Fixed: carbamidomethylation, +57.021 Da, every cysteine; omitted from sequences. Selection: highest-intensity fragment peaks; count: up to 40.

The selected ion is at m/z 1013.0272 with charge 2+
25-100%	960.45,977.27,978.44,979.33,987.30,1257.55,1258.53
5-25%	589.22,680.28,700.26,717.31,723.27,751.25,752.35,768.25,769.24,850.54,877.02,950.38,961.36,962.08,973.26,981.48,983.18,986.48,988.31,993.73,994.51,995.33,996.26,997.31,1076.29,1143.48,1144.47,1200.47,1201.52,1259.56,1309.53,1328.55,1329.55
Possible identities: no confident match
Precursor neutral mass: 2024.040 Da

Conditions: Conditions of this sample: material: liver. Proteins were subjected to digestion with trypsin. Fragmentation was done with CID. Expect fragment mass errors of up to 0.5 m/z.